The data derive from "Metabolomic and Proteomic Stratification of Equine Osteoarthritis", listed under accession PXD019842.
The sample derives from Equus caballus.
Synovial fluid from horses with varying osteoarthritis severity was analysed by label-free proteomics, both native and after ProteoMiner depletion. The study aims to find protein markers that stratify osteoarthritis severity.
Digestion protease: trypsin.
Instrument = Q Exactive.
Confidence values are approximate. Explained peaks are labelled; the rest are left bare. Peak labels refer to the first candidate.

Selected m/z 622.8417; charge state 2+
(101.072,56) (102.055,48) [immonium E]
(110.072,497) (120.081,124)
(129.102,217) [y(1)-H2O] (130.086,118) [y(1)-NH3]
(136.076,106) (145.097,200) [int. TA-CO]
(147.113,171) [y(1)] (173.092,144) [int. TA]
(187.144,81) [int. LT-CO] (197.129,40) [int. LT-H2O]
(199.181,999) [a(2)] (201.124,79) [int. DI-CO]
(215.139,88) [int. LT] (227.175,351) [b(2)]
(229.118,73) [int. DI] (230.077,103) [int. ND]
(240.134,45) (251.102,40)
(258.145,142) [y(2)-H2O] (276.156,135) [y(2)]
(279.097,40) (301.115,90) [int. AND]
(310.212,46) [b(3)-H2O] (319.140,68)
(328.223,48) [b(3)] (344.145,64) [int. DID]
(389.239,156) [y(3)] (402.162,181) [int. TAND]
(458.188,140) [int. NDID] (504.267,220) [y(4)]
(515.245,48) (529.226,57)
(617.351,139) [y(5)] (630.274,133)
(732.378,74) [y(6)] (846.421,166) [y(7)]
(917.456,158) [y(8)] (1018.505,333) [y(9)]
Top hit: ILTANDIDIEK
Estimated confidence: 99%
Modified residues: none | Mass error: +2.3 ppm | Backbone bonds with an ion: 9 of 10 | From protein: Apolipoprotein D (APOD, A0A9L0SZP4) | Organism: Equus caballus | Neutral mass: 1243.669 Da | Peptide ends: one end was not made by the enzyme | Stretches of unproven order: none